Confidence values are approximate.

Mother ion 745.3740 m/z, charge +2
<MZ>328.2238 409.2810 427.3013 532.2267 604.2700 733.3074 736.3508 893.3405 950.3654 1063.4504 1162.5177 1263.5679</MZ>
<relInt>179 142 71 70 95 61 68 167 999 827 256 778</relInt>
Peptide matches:
1) IITVIGC(cam)EGENER, 0.99
Modifications: carbamidomethylation on C7
Formula: C61H104N18O23S
Calculated monoisotopic mass: 1488.7242 Da
Mass error: +6.2 ppm
Explained intensity: 96%
Bonds covered: 7 of 12
Measured neutral mass: 1488.733 Da
Order not fixed by the main ion series: G9-R13
Marked peaks:
y5: 604.2700
y6: 733.3074
y7: 893.3405
y8: 950.3654
y9: 1063.4504
y9^2: 532.2267
y10: 1162.5177
y11: 1263.5679
b3: 328.2238
b4-18: 409.2810

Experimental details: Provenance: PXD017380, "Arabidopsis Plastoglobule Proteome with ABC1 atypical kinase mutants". Sample origin: Arabidopsis thaliana. Recorded for this sample: strain: Col-0; time: 2.5 weeks growth; medium: soil, 16 hour photoperiod. Protease used: trypsin. The data come from Q Exactive.